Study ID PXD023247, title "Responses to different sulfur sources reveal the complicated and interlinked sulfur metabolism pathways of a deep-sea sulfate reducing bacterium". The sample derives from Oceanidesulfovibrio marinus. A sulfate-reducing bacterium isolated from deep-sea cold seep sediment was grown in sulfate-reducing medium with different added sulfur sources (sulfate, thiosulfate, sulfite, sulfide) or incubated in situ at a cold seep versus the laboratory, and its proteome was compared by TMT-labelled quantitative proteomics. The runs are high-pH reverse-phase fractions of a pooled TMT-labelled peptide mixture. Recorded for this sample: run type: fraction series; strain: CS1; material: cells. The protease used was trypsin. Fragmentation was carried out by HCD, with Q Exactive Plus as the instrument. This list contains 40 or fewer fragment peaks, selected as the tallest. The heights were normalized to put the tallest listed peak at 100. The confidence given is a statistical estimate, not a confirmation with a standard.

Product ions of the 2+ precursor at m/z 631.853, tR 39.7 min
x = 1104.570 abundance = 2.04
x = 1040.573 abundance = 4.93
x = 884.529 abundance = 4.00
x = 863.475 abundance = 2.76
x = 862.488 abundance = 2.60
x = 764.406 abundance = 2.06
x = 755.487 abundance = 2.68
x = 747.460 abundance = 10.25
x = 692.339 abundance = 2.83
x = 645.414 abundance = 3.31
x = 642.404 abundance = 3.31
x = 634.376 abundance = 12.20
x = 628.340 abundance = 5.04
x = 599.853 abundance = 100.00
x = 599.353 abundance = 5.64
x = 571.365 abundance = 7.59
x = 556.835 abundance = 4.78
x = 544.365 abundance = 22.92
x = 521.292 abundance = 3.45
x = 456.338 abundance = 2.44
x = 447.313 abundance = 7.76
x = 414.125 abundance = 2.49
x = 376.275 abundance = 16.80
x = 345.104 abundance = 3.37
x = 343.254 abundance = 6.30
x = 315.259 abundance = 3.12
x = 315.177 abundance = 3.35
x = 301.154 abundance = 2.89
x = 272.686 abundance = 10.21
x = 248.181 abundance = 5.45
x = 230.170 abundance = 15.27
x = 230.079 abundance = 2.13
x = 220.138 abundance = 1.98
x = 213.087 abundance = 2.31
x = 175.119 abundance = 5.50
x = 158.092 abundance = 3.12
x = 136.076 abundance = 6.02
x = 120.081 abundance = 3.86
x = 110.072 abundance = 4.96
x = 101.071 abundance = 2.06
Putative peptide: [TMT6plex]-LLDAIEM[Oxidation]GR
Match confidence: 90%
Also possible: none
Mods: a TMT 6/10/11-plex tag on the N-terminus and oxidation on M7; Explained intensity: 52%; Backbone bonds with an ion: 7 of 8; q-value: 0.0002; Measured neutral mass: 1261.691 Da; Order not shown by the fragments: M7-G8
Assigned peaks: prec-CH4SO++ at 599.853, intact tag at 230.170, b3 at 571.365, b1 at 343.254, y1 at 175.119, y6-CH4SO at 628.340, b6 at 884.529, y3-CH4SO at 315.177, b4 at 642.404, a1 at 315.259, y1-NH3 at 158.092, y6 at 692.339, b5 at 755.487, b2 at 456.338